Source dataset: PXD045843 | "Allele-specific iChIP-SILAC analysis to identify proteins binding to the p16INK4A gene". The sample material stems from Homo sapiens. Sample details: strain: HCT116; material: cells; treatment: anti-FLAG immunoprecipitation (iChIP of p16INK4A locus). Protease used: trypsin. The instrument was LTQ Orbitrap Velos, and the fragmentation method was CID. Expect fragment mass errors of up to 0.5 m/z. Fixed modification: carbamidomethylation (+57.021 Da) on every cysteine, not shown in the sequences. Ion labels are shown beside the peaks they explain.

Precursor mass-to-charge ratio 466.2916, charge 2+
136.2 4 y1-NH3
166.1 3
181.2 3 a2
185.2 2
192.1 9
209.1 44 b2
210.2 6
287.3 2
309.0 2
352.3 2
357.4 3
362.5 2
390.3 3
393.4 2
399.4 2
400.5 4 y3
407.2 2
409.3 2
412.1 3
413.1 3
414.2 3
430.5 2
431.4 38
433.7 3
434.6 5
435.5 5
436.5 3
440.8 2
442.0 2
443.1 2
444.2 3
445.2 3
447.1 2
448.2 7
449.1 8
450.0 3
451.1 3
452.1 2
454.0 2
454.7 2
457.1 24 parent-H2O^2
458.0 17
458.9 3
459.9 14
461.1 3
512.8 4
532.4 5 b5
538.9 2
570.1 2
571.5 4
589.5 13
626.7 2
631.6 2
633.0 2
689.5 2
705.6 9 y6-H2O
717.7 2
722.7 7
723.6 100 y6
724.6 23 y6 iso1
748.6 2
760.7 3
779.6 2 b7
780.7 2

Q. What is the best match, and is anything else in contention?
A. AHPPELK(+6)K(+6) (0.98)

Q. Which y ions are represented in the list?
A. y3 and y6.

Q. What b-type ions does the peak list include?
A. b2, b5 and b7.

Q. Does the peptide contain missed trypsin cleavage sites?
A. None were missed.

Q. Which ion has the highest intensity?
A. Assignment for m/z 723.6: y6, i.e. the last 6 residues (PPELKK), charge 1+.